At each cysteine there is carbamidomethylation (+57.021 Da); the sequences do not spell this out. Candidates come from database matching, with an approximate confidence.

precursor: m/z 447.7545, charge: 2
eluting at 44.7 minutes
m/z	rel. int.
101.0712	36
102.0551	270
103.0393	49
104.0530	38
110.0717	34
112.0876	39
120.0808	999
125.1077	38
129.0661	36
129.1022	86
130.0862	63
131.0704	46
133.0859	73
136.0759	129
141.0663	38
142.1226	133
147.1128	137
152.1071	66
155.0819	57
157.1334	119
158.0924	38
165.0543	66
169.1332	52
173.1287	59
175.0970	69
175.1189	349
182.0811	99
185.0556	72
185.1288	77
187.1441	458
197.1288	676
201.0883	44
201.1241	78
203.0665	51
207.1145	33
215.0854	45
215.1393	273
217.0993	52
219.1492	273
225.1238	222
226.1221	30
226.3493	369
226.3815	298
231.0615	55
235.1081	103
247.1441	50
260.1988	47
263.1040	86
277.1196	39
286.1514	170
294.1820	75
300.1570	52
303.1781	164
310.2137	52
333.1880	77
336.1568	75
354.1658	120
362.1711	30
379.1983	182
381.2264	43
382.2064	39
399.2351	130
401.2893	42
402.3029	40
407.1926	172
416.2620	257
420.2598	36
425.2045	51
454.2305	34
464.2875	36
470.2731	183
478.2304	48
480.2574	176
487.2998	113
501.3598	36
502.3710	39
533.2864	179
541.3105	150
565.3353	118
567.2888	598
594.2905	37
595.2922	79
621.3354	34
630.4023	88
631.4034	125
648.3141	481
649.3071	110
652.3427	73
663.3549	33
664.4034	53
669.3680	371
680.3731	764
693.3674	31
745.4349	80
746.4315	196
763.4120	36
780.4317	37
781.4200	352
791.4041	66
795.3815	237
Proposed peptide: LTLSFASR 0.99
PTMs: none; Calculated mass: 893.4971 Da; Precursor mass error: -2.9 ppm; Cleavages seen: 6 of 7; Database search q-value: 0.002
Fragment matches:
R-17 immonium	112.0876
F immonium	120.0808
y1-17	158.0924
y1	175.1189
a2	187.1441
b2-18	197.1288
b2	215.1393
b3-18	310.2137
y3	333.1880
y7-18^2+	382.2064
y4	480.2574
y5	567.2888
y6	680.3731
y7-18	763.4120
y7	781.4200

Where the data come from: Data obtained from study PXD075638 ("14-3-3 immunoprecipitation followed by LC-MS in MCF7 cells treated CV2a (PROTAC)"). The sample originates from Homo sapiens. The proteins were cleaved with trypsin. Acquired on Orbitrap Exploris 480 with HCD.